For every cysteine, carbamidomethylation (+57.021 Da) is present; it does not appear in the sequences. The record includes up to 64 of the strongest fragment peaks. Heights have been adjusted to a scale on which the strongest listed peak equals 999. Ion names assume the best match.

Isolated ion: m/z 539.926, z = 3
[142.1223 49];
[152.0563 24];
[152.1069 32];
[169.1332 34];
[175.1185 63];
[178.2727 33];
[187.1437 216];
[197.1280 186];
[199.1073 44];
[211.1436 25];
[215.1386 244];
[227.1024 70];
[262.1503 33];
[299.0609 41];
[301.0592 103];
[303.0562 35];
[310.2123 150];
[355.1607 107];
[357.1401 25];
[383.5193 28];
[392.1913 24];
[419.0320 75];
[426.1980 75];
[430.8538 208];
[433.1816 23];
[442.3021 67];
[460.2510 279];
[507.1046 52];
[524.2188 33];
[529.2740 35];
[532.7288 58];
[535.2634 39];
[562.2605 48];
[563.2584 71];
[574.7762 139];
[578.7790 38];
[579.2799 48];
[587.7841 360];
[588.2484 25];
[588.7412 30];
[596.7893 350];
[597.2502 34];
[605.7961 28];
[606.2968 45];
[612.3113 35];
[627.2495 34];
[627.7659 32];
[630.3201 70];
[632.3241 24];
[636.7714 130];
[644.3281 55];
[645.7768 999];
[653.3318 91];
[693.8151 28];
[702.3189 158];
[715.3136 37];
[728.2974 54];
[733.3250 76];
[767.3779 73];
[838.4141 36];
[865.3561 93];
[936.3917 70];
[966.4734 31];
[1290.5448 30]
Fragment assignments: y1 at 175.1185 | y2 at 262.1503 | y4 at 460.2510 | y5 at 627.2495 | y6 at 728.2974 | y7 at 865.3561 | y7++ at 433.1816 | y8 at 936.3917 | y9++ at 532.7288 | y10++ at 597.2502 | y11 at 1290.5448 | y11++ at 645.7768 | y11+++ at 430.8538 | y12++ at 702.3189 | b2 at 215.1386 | y5-H3PO4 at 529.2740 | y6-H3PO4 at 630.3201 | y7-H3PO4 at 767.3779 | y8-H3PO4 at 838.4141 | y9-H3PO4 at 966.4734 | y9-NH3++ at 524.2188 | y10-H2O++ at 588.2484 | y10-NH3++ at 588.7412 | y11-H3PO4++ at 596.7893 | y11-H2O++ at 636.7714 | y12-H3PO4++ at 653.3318 | b2-H2O at 197.1280 | b3-H2O at 310.2123 | a2 at 187.1437 | internal PT at 199.1073 | internal IP at 211.1436 | internal PE at 227.1024 | internal PEQ at 355.1607 | internal PEQA at 426.1980 | internal PEQAH at 563.2584
Rank 1: LTIPEQAHTS(ph)PTSR
ID confidence: very high
Alternative assignments: none
Modified residues: phosphorylation on S10 | Chemical formula: C65H109N20O26P | Calculated monoisotopic mass: 1616.7560 Da | Matched intensity: 72% | Bonds covered: 11 of 13

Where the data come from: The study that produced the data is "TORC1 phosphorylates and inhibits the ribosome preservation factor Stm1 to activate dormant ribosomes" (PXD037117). The study covers Saccharomyces cerevisiae and Homo sapiens. The sample: extract: phosphopeptides (Fe(III)-IMAC enrichment). The instrument in this experiment was Orbitrap Fusion Lumos.